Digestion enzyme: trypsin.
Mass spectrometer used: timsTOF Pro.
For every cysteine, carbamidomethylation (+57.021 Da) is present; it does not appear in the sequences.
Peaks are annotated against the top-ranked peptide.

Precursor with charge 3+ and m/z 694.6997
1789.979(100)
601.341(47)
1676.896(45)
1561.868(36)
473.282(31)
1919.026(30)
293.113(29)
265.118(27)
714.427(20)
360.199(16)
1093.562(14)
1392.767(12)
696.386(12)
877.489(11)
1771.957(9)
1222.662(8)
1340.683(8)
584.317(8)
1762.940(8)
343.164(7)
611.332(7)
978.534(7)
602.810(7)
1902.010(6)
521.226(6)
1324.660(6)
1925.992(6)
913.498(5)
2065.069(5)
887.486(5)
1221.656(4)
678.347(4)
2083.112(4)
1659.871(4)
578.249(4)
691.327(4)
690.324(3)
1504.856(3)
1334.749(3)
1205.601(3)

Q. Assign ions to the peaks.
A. 360.20 = y3 +NAR, 473.28 = y4 +I, 601.34 = y5 +Q, 714.43 = y6 +L, 877.49 = y7 +Y, 978.53 = y8 +T, 1093.56 = y9 +D, 1221.66 = y10 +K, 611.33 = y10(2+), 1334.75 = y11 +L, 696.39 = y12(2+) +G, 1504.86 = y13 +L, 1561.87 = y14 +G, 1676.90 = y15 +D, 1789.98 = y16 +L, 1919.03 = y17 +E, 293.11 = b2 +YE, 521.23 = b4 +LD, 578.25 = b5 +G, 691.33 = b6 +L, 1205.60 = b11, 584.32 = y5-17, 1659.87 = y15-17, 1771.96 = y16-18, 1902.01 = y17-17, 265.12 = a2, 343.16 = int(DGLG)

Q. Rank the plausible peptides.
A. YELDGLGLKDTYLQINAR
ID confidence: 99%

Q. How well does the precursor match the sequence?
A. The m/z should be 694.7004 in theory, so the error is -1.0 ppm.

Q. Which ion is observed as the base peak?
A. m/z 1789.979 = y16; the last 16 residues (LDGLGLKDTYLQINAR), charge 1+.